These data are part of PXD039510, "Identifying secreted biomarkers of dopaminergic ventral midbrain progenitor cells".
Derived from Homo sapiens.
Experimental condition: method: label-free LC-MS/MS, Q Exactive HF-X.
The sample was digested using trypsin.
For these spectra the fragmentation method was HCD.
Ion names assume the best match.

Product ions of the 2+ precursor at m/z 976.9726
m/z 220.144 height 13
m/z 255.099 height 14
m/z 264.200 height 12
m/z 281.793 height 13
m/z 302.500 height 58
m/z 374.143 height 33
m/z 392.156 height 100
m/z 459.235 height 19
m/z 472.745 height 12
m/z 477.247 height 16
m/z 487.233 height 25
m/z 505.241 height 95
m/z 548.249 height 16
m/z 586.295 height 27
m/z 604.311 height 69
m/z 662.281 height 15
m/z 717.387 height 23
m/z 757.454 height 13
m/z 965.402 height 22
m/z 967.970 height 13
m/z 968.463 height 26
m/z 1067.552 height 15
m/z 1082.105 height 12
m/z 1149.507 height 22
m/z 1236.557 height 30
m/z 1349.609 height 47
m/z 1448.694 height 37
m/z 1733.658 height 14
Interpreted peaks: 604.31 y5; 717.39 y6; 374.14 b3; 1236.56 b11; 1349.61 b12; 586.30 y5-H2O; 487.23 y8-NH3++; 967.97 prec-H2O++; 968.46 prec-NH3++
ID: MNQKPYSGGLC(cam)LQETAR (60%) or other (40%)
Observed mass: 1951.931 Da